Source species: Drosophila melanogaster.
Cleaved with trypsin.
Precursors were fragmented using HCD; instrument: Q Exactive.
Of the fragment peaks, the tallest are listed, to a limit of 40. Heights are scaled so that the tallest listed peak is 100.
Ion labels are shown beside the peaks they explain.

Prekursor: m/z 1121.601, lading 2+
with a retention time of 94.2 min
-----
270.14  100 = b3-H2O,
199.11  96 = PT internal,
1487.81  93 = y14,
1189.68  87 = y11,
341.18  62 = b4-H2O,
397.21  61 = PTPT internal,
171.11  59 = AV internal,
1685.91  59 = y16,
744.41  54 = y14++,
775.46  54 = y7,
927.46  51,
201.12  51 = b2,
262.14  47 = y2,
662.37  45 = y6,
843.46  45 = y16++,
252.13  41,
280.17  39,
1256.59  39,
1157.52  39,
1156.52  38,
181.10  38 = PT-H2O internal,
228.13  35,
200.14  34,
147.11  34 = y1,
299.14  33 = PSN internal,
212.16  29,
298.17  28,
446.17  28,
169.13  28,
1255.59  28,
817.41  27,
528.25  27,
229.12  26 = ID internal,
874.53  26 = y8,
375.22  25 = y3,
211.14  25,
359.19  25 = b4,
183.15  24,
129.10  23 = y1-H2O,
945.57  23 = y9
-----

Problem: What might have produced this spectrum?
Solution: LSSAPTPTPSNPFAVLSSLIDK (0.99)

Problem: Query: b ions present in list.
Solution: b2 and b4.

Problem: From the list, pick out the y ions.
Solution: y1, y2, y3, y6, y7, y8, y9, y11, y14 and y16.

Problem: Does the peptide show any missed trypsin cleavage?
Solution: There are none.